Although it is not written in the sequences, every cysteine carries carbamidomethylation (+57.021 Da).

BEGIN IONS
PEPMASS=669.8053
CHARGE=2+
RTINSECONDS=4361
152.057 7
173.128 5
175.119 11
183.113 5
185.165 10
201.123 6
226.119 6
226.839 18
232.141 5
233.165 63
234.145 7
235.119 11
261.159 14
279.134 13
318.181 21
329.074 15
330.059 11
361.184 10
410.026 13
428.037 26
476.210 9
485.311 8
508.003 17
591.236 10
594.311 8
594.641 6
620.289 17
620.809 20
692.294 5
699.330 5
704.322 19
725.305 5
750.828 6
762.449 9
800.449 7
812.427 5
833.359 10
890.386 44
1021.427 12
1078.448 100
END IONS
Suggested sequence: FIGMGEIDDEGR - 0.99
Bonds covered: 10 of 11
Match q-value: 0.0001
Species: Escherichia coli
Precursor neutral mass: 1337.596 Da
Residues the ladder does not order: F1-I2
Peak annotations: 175.119 (y1) | 232.141 (y2) | 233.165 (a2) | 261.159 (b2) | 318.181 (b3) | 361.184 (y3) | 476.210 (y4) | 591.236 (y5) | 704.322 (y6) | 833.359 (y7) | 890.386 (y8) | 1021.427 (y9) | 1078.448 (y10)

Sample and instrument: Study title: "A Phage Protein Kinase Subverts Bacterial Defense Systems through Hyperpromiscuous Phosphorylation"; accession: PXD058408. Taxon: Escherichia coli. The sample: material: cells. Proteins were proteolysed with trypsin. Fragmentation technique: HCD.